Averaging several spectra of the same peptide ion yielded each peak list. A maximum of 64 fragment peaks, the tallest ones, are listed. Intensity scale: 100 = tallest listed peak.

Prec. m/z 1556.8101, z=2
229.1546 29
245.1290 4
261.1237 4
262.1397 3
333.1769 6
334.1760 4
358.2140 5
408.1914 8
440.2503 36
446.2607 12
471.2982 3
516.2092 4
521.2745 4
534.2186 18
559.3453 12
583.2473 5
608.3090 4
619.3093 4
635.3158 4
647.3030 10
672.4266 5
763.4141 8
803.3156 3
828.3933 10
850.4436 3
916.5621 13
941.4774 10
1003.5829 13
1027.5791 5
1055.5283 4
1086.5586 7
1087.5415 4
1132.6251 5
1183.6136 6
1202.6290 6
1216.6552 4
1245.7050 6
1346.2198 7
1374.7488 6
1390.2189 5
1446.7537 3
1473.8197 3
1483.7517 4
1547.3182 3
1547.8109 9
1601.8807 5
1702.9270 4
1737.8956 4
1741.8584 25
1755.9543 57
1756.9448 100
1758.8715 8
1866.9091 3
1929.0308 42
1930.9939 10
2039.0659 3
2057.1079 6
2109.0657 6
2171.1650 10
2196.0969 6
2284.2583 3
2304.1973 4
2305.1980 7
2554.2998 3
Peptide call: GYLSPYF(+0.98)INKPETGAVELESPFILLADK (confidence 99%)
Elemental formula: C147H222N30O44 | Theoretical neutral mass: 3111.6056 Da | Share of listed intensity explained: 31% | Protein: Chaperonin GroEL (groEL, P0A6F5) | Organism: Escherichia coli | Order taken from the database: G1-Y2, S4-Y6, P11-E12, G14-A15, P21-F22
Identified fragments: y2 = 262.14; y3 = 333.18; y4 = 446.26; y5 = 559.35; y6 = 672.43; y8 = 916.56; y9 = 1003.58; y10 = 1132.63; y11 = 1245.71; y12 = 1374.75; y13 = 1473.82; y15 = 1601.88; y16 = 1702.93; y18 = 1929.03; y19 = 2057.11; y20 = 2171.17; y21 = 2284.26; y22++ = 1216.66; y25++ = 1390.22; y26++ = 1446.75; b3 = 334.18; b19++ = 1055.53; b23 = 2554.30; b27++ = 1483.75; parent-H2O++ = 1547.81; internal-PFI = 358.21; internal-PFIL = 471.30

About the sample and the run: In terms of species, the sample is from Escherichia coli. Note that fragmentation was by HCD.